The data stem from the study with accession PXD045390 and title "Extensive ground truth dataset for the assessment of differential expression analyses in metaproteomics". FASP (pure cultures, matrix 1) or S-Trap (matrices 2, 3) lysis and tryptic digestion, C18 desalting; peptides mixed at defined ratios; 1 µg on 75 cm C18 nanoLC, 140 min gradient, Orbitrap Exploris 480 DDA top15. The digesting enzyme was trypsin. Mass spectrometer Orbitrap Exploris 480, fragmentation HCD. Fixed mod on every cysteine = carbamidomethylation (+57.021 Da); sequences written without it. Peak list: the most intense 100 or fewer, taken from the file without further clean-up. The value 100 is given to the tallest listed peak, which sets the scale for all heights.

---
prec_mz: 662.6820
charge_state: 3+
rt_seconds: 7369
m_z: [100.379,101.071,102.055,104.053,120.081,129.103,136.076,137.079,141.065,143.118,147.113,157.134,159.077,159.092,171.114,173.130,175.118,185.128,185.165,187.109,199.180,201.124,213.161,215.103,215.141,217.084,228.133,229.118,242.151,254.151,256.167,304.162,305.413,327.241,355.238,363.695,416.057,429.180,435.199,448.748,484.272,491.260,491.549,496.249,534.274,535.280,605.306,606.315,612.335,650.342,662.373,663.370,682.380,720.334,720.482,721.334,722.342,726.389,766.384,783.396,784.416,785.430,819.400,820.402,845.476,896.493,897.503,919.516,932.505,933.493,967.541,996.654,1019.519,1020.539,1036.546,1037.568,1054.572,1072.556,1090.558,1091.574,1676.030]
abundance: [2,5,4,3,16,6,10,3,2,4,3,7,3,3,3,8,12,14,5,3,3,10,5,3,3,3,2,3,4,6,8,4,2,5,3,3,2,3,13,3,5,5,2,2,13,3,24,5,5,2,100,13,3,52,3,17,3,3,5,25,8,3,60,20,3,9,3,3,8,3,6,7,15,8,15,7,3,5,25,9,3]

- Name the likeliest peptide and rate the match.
  IAAVEQNGIASIVDAVMER, probability 0.99

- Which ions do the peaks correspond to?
  101.071  immonium Q
102.055  immonium E
104.053  immonium M
141.065  internal AS-H2O
143.118  internal AV-CO
157.134  a2
159.077  internal AS
171.114  internal AV
173.130  internal SI-CO
175.118  y1
185.128  b2
185.165  internal IV-CO
187.109  internal VD-CO
201.124  internal SI
213.161  internal IV
215.103  internal VD
229.118  internal VE
242.151  internal AAV
256.167  b3
304.162  y2
327.241  a4
355.238  b4
435.199  y3
484.272  b5
534.274  y4
535.280  y4 M+1
605.306  y5
606.315  y5 M+1
612.335  b6
720.334  y6
721.334  y6 M+1
722.342  y6 M+2
726.389  b7
766.384  b8-NH3
783.396  b8
819.400  y7
820.402  y7 M+1
896.493  b9
897.503  b9 M+1
932.505  y8
1019.519  y9
1036.546  b11-H2O
1054.572  b11
1072.556  y10-H2O
1090.558  y10

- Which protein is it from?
  B-ketoadipate enol-lactone hydrolase (pRL110089, Q1M6U8, Rhizobium johnstonii), residues 135 to 153.

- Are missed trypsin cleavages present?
  Count: 0.